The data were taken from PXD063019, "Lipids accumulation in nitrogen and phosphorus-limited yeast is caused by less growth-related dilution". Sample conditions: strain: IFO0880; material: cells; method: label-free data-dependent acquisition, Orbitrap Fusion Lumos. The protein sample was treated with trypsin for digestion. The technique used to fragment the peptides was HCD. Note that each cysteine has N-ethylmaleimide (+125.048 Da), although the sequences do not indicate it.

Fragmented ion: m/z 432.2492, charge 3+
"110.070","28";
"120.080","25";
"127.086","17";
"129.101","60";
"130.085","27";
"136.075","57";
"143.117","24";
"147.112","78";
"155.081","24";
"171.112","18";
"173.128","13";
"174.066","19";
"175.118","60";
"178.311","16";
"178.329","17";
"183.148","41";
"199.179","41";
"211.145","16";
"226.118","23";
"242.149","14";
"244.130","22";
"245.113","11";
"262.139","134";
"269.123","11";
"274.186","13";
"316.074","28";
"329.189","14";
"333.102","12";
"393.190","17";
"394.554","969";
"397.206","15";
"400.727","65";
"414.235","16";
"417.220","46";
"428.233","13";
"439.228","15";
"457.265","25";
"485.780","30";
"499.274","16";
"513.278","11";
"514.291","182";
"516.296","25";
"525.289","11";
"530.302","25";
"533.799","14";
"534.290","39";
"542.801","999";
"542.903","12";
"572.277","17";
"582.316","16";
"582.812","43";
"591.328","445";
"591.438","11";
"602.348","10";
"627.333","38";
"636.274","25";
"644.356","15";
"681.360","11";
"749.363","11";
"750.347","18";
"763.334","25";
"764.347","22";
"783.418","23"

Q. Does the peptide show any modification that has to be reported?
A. Negative.

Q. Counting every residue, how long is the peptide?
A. Residues: 14.

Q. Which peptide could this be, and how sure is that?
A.
1. LPGGGLGVQAGGRR (99%)

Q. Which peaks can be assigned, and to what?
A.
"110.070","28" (?);
"120.080","25" (?);
"127.086","17" (PG-CO internal);
"129.101","60" (?);
"130.085","27" (?);
"136.075","57" (?);
"143.117","24" (GL-CO internal);
"147.112","78" (?);
"155.081","24" (PG internal);
"171.112","18" (GL internal);
"173.128","13" (?);
"174.066","19" (?);
"175.118","60" (y1+);
"178.311","16" (?);
"178.329","17" (?);
"183.148","41" (a2+);
"199.179","41" (?);
"211.145","16" (b2+);
"226.118","23" (?);
"242.149","14" (?);
"244.130","22" (?);
"245.113","11" (?);
"262.139","134" (?);
"269.123","11" (PGGG internal);
"274.186","13" (?);
"316.074","28" (?);
"329.189","14" (?);
"333.102","12" (?);
"393.190","17" (?);
"394.554","969" (y13+++);
"397.206","15" (?);
"400.727","65" (y8++);
"414.235","16" (?);
"417.220","46" (?);
"428.233","13" (y4-NH3+);
"439.228","15" (PGGGLG internal);
"457.265","25" (y9++);
"485.780","30" (y10++);
"499.274","16" (y5-NH3+);
"513.278","11" (?);
"514.291","182" (y11++);
"516.296","25" (y5+);
"525.289","11" (?);
"530.302","25" (?);
"533.799","14" (?);
"534.290","39" (y12-NH3++);
"542.801","999" (y12++);
"542.903","12" (?);
"572.277","17" (?);
"582.316","16" (?);
"582.812","43" (y13-NH3++);
"591.328","445" (y13++);
"591.438","11" (?);
"602.348","10" (?);
"627.333","38" (y6-NH3+);
"636.274","25" (?);
"644.356","15" (y6+);
"681.360","11" (?);
"749.363","11" (?);
"750.347","18" (?);
"763.334","25" (?);
"764.347","22" (?);
"783.418","23" (y8-NH3+)